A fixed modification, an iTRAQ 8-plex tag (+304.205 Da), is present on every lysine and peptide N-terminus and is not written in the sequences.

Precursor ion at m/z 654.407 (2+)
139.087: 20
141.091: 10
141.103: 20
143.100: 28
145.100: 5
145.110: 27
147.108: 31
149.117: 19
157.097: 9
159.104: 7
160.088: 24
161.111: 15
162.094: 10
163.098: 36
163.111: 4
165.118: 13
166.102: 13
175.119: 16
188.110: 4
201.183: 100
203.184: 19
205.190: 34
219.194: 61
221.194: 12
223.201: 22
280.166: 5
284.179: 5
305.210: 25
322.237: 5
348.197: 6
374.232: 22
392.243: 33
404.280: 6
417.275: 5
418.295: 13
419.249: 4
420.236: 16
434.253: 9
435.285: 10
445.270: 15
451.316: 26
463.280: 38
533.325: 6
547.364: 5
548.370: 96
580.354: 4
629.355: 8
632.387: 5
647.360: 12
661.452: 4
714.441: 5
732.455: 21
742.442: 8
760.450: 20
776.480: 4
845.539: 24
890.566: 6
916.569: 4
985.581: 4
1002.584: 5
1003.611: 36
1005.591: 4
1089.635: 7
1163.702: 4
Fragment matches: [(305.210, "whole tag"), (392.243, "b1"), (435.285, "a2"), (445.270, "b2-H2O"), (451.316, "y1"), (463.280, "b2"), (548.370, "y2"), (629.355, "b4-H2O"), (647.360, "b4"), (661.452, "y3"), (732.455, "a5"), (742.442, "b5-H2O"), (760.450, "b5"), (845.539, "y5"), (916.569, "y6")]
Call: SAPSIPK
Est. probability: 0.70
Competing matches: SAPSLPK, probability 0.30
The I/L forms fit the peaks equally well.
Observed mass: 1306.799 Da

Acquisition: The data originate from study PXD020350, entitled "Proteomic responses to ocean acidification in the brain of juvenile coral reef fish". Sample from Acanthochromis polyacanthus. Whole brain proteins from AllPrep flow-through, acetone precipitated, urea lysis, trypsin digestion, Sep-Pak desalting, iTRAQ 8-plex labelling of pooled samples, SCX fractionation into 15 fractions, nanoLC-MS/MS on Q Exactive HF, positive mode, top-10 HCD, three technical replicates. Proteolysis was carried out with trypsin. Source instrument: Q Exactive HF.